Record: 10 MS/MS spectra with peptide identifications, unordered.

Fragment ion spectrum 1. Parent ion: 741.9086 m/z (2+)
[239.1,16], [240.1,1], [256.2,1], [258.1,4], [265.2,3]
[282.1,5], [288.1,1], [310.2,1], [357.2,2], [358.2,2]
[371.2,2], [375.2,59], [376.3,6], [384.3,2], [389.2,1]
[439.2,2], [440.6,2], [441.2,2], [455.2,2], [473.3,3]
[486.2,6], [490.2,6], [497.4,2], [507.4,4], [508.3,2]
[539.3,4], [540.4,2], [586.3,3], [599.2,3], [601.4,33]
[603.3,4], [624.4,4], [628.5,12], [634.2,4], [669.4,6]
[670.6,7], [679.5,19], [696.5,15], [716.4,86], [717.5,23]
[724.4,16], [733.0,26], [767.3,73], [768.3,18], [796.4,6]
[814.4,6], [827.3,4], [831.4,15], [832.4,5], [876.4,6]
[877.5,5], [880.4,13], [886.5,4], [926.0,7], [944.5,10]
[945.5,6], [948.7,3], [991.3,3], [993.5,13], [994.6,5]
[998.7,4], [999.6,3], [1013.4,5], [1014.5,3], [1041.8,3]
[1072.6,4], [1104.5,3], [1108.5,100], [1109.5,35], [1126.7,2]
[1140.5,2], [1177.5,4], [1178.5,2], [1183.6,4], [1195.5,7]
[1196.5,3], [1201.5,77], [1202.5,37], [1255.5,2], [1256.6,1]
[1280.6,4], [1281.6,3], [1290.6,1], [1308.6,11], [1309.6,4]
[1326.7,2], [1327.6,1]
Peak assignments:
y2+	288.1
y3+	375.2
y4+	490.2
y5+	603.3
y6+	716.4
y7+	831.4
y8+	944.5
y9+	1104.5
y10+	1201.5
y10++	601.4
y11++	679.5
b2+	282.1
b4+	539.3
b6+	767.3
b7+	880.4
b8+	993.5
b9+	1108.5
b10+	1195.5
b11+	1308.6
y5-NH3+	586.3
y7-NH3+	814.4
y10-H2O+	1183.6
b2-NH3+	265.2
b5-H2O+	634.2
b10-H2O+	1177.5
b11-H2O+	1290.6
a5+	624.4
a11+	1280.6
p-H2O++	733.0
y3+ isotope	376.3
y6+ isotope	717.5
b6+ isotope	768.3
y7+ isotope	832.4
y8+ isotope	945.5
b8+ isotope	994.6
b9+ isotope	1109.5
b10+ isotope	1196.5
y10+ isotope	1202.5
b11+ isotope	1309.6
Best candidate: (+26.02)-VRPC(+57.02)IDLIDSLR
Match confidence: 0.85
Share of listed intensity explained: 79%
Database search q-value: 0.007

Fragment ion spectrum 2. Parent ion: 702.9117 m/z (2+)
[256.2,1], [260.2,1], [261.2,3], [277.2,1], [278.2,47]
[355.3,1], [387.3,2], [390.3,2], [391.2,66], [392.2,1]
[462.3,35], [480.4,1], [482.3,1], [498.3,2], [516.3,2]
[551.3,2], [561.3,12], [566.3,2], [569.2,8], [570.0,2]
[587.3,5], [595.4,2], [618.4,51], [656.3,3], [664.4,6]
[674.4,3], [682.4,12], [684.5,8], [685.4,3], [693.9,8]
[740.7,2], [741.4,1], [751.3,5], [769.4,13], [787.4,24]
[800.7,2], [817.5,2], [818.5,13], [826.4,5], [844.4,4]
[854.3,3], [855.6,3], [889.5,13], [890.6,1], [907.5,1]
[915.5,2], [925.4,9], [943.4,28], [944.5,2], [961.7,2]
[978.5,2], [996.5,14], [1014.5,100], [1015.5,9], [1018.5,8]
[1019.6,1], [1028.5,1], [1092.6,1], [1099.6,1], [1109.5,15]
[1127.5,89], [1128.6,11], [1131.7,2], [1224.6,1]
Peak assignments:
y2+	278.2
y3+	391.2
y4+	462.3
y5+	561.3
y6+	618.4
y8+	818.5
y9+	889.5
y10+	1018.5
y11+	1131.7
y11++	566.3
b5+	516.3
b6+	587.3
b8+	787.4
b9+	844.4
b10+	943.4
b11+	1014.5
b12+	1127.5
b13+	1224.6
y2-NH3+	261.2
b6-H2O+	569.2
b7-H2O+	682.4
b8-H2O+	769.4
b9-H2O+	826.4
b10-H2O+	925.4
b11-H2O+	996.5
b12-H2O+	1109.5
a10+	915.5
p-H2O++	693.9
y3+ isotope	392.2
y9+ isotope	890.6
b10+ isotope	944.5
b11+ isotope	1015.5
y10+ isotope	1019.6
b12+ isotope	1128.6
Best candidate: SSVLEALSGVALPR(+6.02)
Match confidence: 0.95
Formula: C55[13C]6H107N17O20
Share of listed intensity explained: 90%
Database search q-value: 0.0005

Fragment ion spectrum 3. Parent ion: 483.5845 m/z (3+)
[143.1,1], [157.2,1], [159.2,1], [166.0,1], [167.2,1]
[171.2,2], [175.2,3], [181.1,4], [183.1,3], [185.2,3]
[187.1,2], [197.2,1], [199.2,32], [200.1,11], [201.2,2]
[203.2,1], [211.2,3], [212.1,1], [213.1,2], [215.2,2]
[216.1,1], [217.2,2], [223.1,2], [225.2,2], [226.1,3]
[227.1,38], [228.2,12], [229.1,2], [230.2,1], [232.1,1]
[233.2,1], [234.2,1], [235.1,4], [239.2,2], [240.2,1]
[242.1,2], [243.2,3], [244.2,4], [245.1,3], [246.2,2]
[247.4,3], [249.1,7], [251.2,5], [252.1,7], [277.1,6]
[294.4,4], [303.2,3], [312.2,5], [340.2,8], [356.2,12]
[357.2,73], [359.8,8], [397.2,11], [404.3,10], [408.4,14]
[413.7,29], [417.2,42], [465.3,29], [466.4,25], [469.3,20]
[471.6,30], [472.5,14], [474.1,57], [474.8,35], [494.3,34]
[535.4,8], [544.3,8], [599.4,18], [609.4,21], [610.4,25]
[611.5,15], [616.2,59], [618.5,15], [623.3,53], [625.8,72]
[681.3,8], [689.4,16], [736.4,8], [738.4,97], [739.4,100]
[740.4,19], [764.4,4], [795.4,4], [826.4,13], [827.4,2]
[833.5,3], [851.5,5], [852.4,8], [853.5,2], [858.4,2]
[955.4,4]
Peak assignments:
y1+	181.1
y2+	252.1
y4+	494.3
y5+	623.3
y5++	312.2
y6+	736.4
y7+	833.5
y7++	417.2
b4+	469.3
b5+	616.2
b6++	357.2
b7+	826.4
b7++	413.7
b8+	955.4
b9++	535.4
y6-H2O++	359.8
y7-H2O++	408.4
b11-H2O++	625.8
b7+ isotope	827.4
Best candidate: HPFSFPLENQAR(+6.02)
Match confidence: 0.99
Formula: C60[13C]6H95N19O18
Share of listed intensity explained: 37%
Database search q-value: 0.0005

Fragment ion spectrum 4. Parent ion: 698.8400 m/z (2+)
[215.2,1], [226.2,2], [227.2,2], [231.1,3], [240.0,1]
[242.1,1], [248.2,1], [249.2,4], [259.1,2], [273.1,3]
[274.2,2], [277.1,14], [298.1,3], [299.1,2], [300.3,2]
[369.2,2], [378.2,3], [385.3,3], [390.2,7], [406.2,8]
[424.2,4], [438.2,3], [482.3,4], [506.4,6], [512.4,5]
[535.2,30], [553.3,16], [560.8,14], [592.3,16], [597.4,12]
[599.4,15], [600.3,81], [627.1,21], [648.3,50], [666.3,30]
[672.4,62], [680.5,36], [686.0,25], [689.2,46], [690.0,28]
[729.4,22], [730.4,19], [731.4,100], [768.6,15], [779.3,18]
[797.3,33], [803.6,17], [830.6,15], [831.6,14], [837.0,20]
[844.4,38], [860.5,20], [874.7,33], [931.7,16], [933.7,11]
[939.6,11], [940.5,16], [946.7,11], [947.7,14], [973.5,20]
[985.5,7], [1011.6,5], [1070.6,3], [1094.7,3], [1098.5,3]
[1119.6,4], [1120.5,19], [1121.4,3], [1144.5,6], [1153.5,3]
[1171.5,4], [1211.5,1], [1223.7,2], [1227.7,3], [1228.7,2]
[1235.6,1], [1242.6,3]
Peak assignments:
y2+	226.2
y5+	600.3
y6+	731.4
y7+	844.4
y8+	973.5
y9+	1120.5
y9++	560.8
b2+	277.1
b3+	424.2
b4+	553.3
b5+	666.3
b6+	797.3
b9+	1171.5
b10+	1242.6
b2-H2O+	259.1
b3-H2O+	406.2
b4-H2O+	535.2
b5-H2O+	648.3
b6-H2O+	779.3
b9-H2O+	1153.5
a2+	249.2
y9+ isotope	1121.4
Best candidate: EFFEIMPNYAK(+8.01)
Match confidence: 0.99
Formula: C60[13C]6H93N11[15N]2O18S
Share of listed intensity explained: 45%
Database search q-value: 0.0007

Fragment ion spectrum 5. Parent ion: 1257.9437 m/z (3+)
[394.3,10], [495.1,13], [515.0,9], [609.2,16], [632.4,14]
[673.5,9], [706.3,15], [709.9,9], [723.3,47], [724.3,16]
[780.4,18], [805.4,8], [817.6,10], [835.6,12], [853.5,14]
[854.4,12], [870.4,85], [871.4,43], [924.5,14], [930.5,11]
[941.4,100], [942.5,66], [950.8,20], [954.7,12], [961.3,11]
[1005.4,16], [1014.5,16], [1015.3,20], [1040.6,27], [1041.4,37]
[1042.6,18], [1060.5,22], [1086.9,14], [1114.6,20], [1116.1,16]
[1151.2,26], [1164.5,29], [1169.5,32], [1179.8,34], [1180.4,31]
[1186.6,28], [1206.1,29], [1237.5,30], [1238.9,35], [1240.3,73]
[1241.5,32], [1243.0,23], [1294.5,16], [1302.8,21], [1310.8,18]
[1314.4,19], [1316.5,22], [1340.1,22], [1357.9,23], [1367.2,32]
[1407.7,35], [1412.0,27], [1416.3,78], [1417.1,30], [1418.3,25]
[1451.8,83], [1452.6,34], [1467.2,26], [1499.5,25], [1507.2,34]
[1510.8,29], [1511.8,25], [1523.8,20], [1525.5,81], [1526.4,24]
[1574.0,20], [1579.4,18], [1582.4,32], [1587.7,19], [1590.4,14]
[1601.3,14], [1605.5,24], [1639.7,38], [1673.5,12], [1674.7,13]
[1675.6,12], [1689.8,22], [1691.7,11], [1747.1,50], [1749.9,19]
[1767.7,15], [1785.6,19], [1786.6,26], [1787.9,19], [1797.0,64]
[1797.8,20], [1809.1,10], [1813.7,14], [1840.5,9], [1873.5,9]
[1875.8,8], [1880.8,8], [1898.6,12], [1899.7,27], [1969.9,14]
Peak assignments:
y3+	394.3
y4+	495.1
y5+	609.2
y6+	723.3
y7+	870.4
y8+	941.4
y9+	1040.6
y10+	1169.5
y21+++	835.6
y30++	1786.6
b13++	780.4
b15+	1785.6
b17++	1014.5
b24++	1416.3
b25++	1451.8
b26++	1525.5
b27++	1582.4
b28++	1639.7
b29++	1689.8
b30++	1747.1
b16-H2O+	1880.8
b17-H2O++	1005.4
b19-H2O++	1114.6
y6-NH3+ or y12++	706.3
y6+ isotope	724.3
y7+ isotope	871.4
y8+ isotope	942.5
Best candidate: EASFEYLQNEGER(+6.02)LLLEAM(+15.99)DELEVAFNNTNVR(+6.02)
Match confidence: 0.99
Formula: C150[13C]12H251N43O58S
Share of listed intensity explained: 39%
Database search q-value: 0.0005

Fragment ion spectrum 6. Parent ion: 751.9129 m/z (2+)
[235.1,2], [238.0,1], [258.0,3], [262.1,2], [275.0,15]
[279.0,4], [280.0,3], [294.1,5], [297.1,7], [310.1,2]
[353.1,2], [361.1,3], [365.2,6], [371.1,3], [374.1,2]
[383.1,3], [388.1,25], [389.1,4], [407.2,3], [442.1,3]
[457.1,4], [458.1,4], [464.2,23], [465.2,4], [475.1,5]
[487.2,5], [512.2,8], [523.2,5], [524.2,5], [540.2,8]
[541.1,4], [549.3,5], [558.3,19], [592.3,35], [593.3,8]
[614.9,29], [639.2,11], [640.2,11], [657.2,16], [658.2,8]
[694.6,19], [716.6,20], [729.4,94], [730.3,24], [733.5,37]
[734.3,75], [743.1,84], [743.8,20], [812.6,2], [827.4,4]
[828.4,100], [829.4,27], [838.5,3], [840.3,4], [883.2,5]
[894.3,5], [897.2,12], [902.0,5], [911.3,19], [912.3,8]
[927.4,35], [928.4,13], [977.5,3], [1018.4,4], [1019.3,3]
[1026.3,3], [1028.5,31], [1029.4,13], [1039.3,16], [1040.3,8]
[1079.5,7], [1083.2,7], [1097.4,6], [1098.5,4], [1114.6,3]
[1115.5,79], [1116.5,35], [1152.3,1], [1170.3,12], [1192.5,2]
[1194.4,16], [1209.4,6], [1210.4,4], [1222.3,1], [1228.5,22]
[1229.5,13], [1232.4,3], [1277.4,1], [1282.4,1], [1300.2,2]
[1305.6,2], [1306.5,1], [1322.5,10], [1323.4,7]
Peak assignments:
y2+	294.1
y3+	407.2
y4+	464.2
y5+	592.3
y6+	729.4
y6++	365.2
y7+	828.4
y8+	927.4
y9+	1028.5
y10+	1115.5
y10++	558.3
y11+	1228.5
y11++	614.9
b2+	275.0
b3+	388.1
b4+	475.1
b8+	911.3
b9+	1039.3
b11+	1209.4
b12+	1322.5
b2-NH3+	258.0
b3-NH3+	371.1
b4-H2O+	457.1
b6-H2O+	657.2
b8-NH3+	894.3
b10-NH3+	1079.5
b11-NH3+	1192.5
b12-NH3+	1305.6
p-H2O++	743.1
p-NH3++	743.8
b3+ isotope	389.1
y4+ isotope	465.2
y5+ isotope	593.3
y6+ isotope	730.3
y7+ isotope	829.4
b8+ isotope	912.3
y8+ isotope	928.4
y9+ isotope	1029.4
b9+ isotope	1040.3
y10+ isotope	1116.5
b11+ isotope	1210.4
y11+ isotope	1229.5
b12-NH3+ isotope	1306.5
b12+ isotope	1323.4
Best candidate: NC(+57.02)ISTVVHQGLIR(+6.02)
Match confidence: 0.99
Formula: C57[13C]6H109N21O19S
Share of listed intensity explained: 71%
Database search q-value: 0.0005

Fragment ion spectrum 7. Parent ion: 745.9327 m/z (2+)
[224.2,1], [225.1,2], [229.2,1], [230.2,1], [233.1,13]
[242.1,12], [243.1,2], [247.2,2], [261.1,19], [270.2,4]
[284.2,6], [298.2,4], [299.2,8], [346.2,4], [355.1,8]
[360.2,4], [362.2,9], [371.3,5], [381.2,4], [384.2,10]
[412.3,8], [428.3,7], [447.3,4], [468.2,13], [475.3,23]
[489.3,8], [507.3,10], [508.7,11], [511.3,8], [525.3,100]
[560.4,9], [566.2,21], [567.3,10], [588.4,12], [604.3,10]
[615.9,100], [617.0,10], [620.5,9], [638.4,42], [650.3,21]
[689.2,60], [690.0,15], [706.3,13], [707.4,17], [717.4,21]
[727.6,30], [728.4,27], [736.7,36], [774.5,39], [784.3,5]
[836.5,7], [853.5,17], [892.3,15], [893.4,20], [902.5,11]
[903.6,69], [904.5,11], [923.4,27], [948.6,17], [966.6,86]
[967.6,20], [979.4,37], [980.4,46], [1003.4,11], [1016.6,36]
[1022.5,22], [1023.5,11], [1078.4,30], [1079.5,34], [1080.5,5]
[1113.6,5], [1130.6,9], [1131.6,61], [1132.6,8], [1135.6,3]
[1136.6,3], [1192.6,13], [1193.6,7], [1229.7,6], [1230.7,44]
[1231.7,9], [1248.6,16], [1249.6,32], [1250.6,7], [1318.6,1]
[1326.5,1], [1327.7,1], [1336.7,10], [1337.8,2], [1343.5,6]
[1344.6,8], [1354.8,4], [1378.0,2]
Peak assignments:
y2+	242.1
y3+	428.3
y4+	525.3
y5+	638.4
y6+	774.5
y7+	903.6
y8+	1016.6
y9+	1131.6
y9++	566.2
y10+	1230.7
y10++	615.9
y11++	689.2
b2+	261.1
b3+	360.2
b4+	475.3
b5+	588.4
b6+	717.4
b7+	853.5
b8+	966.6
b10+	1249.6
b11+	1336.7
y2-H2O+	224.2
y2-NH3+	225.1
y4-H2O+	507.3
y9-H2O+	1113.6
b7-NH3+	836.5
b8-H2O+	948.6
a2+	233.1
a4+	447.3
a5+	560.4
p-H2O++	736.7
y7+ isotope	904.5
b8+ isotope	967.6
y9+ isotope	1132.6
b10+ isotope	1250.6
b11+ isotope	1337.8
Best candidate: IFVDIEK(+8.01)LPWSK(+8.01)
Match confidence: 0.99
Formula: C60[13C]12H111N11[15N]4O18
Share of listed intensity explained: 60%
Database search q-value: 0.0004

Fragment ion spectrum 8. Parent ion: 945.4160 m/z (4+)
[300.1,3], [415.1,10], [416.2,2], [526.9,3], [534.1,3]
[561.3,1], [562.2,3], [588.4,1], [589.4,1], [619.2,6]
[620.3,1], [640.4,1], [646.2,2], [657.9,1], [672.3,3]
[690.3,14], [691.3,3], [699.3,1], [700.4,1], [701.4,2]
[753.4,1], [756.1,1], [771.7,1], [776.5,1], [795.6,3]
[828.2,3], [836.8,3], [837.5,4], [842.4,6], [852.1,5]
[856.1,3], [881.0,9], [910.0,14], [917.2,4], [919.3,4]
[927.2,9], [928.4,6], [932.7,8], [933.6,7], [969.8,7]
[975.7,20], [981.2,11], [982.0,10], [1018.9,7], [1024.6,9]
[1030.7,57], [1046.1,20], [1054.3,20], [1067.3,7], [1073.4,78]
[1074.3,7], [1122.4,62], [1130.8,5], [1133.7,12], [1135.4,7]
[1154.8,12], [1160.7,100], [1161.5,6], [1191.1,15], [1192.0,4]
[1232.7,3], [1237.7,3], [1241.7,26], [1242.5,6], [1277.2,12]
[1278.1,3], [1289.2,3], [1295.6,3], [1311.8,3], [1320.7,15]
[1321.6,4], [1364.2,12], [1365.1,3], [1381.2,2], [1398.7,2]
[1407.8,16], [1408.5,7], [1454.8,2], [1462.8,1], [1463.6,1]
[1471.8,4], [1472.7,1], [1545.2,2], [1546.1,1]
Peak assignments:
y13++	795.6
y16++	981.2
y19++	1133.7
y20++	1191.1
y21++	1241.7
y22++	1277.2
y23++	1320.7
y23+++	881.0
y24++	1364.2
y25++	1407.8
y26++	1471.8
y27++	1545.2
y27+++	1030.7
y28+++	1054.3
y31+++	1160.7
b2+	300.1
b3+	415.1
b5+	619.2
b6+	690.3
b7+	837.5
b6-H2O+	672.3
b17++ or y24+++	910.0
y27-H2O+++ or a9+	1024.6
y29+++ or b28+++	1073.4
y30+++ or b10-NH3+	1122.4
b5+ isotope	620.3
b6+ isotope	691.3
Best candidate: (+26.02)-SWDFGAFQSSSATDSSMEEIFQHLMAYHQEASK
Match confidence: 0.90
Share of listed intensity explained: 68%
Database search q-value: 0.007

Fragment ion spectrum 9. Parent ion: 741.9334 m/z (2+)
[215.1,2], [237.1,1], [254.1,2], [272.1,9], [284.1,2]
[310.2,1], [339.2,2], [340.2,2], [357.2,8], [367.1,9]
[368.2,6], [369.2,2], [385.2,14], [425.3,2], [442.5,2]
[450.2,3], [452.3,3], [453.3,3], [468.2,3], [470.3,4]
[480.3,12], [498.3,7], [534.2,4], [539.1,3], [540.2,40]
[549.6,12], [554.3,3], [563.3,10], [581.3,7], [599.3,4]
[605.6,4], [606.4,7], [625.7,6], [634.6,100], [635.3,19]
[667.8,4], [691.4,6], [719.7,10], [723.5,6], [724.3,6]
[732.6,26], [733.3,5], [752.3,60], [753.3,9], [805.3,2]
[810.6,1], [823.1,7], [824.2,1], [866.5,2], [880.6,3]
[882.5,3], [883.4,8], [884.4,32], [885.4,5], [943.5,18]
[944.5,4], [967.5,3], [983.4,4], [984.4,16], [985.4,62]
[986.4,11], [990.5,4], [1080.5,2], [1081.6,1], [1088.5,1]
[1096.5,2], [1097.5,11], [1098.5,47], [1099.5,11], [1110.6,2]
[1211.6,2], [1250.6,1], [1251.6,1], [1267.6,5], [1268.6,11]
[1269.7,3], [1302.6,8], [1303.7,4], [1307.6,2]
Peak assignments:
y4+	540.2
y6+	752.3
y7+	884.4
y8+	985.4
y9+	1098.5
y9++	549.6
y10++	606.4
y11+	1268.6
y11++	634.6
y12++	691.4
b2+	215.1
b3+	272.1
b4+	385.2
b5+	498.3
b6+	599.3
b9+	943.5
b12+	1302.6
y7-H2O+	866.5
y8-H2O+	967.5
y9-H2O+	1080.5
y11-H2O+	1250.6
b4-H2O+	367.1
b5-H2O+	480.3
b6-H2O+	581.3
a4+	357.2
a5+	470.3
p-H2O++	732.6
y6+ isotope	753.3
y7+ isotope	885.4
b9+ isotope	944.5
y8+ isotope	986.4
y9+ isotope	1099.5
y11+ isotope	1269.7
b12+ isotope	1303.7
Best candidate: TIGILTK(+4.03)PDLMDR(+6.02)
Match confidence: 0.99
Formula: C58[13C]6H109[2H]4N17O20S
Share of listed intensity explained: 74%
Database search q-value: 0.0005

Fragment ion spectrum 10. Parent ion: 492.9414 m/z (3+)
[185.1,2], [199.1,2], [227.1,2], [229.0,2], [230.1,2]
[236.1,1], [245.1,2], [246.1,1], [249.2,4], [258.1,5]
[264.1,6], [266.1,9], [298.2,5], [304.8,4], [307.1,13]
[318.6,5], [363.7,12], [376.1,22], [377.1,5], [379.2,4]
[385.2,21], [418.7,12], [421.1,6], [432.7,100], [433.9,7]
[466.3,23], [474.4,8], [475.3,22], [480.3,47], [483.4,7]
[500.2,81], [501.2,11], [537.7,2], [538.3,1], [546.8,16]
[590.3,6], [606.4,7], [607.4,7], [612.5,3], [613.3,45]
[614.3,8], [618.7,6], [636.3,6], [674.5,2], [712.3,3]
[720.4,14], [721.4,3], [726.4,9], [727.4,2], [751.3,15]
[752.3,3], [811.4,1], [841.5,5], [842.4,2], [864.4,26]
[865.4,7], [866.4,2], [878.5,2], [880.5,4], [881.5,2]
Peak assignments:
y1+	185.1
y2+	298.2
y3+	385.2
y4+	500.2
y5+	613.3
y5++	307.1
y6+	726.4
y6++	363.7
y7+	841.5
y7++	421.1
y10++	606.4
b2+	266.1
b5+	636.3
b6+	751.3
b6++	376.1
b7+	864.4
b7++	432.7
b9++	546.8
b10++	590.3
b2-NH3+	249.2
b8-H2O++	480.3
y4+ isotope	501.2
y5+ isotope	614.3
y6+ isotope	727.4
b6+ isotope	752.3
y7+ isotope	842.4
b7+ isotope	865.4
Best candidate: VR(+10.01)PC(+57.02)IDLIDSLR(+10.01)
Match confidence: 0.99
Formula: C50[13C]12H109N11[15N]8O19S
Share of listed intensity explained: 74%
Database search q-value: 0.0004

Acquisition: In terms of species, the sample is from Homo sapiens. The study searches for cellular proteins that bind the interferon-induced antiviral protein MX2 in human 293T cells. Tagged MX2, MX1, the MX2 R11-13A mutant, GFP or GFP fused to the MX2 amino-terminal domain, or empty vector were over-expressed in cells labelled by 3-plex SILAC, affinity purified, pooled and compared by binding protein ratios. SILAC-labelled 293T cells transfected with tagged constructs; streptavidin affinity purification; pooled samples on SDS-PAGE, in-gel trypsin digestion; nanoLC C18 reversed phase, Orbitrap Velos Pro, data-dependent Top20 CID. Digestion was done with trypsin. Instrument of acquisition: LTQ Orbitrap Velos. Expect fragment mass errors of up to 0.5 m/z.